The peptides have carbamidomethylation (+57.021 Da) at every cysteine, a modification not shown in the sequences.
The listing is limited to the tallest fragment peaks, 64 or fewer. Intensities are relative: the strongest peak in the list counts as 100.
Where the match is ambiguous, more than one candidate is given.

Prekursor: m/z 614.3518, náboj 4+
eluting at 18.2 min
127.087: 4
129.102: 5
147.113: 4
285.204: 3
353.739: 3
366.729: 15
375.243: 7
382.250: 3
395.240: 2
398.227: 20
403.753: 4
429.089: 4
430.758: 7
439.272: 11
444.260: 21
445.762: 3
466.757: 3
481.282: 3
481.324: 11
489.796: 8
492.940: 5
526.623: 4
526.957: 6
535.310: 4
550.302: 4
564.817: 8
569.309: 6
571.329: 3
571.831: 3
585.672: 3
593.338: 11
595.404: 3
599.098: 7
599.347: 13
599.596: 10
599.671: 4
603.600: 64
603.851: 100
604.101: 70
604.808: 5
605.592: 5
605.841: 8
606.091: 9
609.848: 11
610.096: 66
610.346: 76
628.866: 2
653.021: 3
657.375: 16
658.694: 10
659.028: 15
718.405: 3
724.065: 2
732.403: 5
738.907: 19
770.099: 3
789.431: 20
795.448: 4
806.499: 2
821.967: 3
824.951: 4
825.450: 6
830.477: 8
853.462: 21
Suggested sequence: KRPVPK[+43.0058]GATYGKPVHHGVNQLK (55%); else [+43.0058]-KRPVPKGATYGKPVHHGVNQLK (45%)
The site of the modification is ambiguous.
Protein: Large ribosomal subunit protein eL15 (RPL15, P61313)
Residues: 72-93
Taxon: Homo sapiens
Neutral mass: 2453.378 Da
Labelled peaks under the best match: 129.102 y1-H2O; 147.113 y1; 285.204 b2; 366.729 b6-NH3 2+; 375.243 b6 2+; 395.240 b7-NH3 2+; 398.227 y7 2+; 403.753 b7 2+; 430.758 b8-NH3 2+; 439.272 b8 2+; 466.757 y8 2+; 481.282 b9-NH3 2+; 481.324 b4; 489.796 b9 2+; 492.940 y13 3+; 526.623 y14 3+; 526.957 y14 3+ 13C; 550.302 y15 3+; 564.817 y10 2+; 569.309 y16 3+; 571.329 b10 2+; 571.831 b10 2+ 13C; 593.338 internal PVPK[+43.0058]GA; 599.671 b16 3+; 609.848 parent-H2O 4+; 610.096 parent-NH3 4+; 610.346 parent-NH3 4+ 13C; 628.866 y11 2+; 657.375 y12 2+; 658.694 y18 3+; 659.028 y18 3+ 13C; 724.065 y20 3+; 732.403 b20 3+; 738.907 y13 2+; 770.099 b21 3+; 789.431 y14 2+; 795.448 y7; 806.499 b7; 821.967 b15-NH3 2+; 824.951 y15 2+; 825.450 y15 2+ 13C; 830.477 b15 2+; 853.462 y16 2+

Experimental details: Origin (species): Homo sapiens. Recorded for this sample: clinical group: histologically normal; time: adult; material: CD4+ T cells; extract: SDS-PAGE gel protein fractionation; method: gel fractionation, LTQ Orbitrap Velos; fraction: 04. Digestion protease: trypsin. Precursors were fragmented using HCD.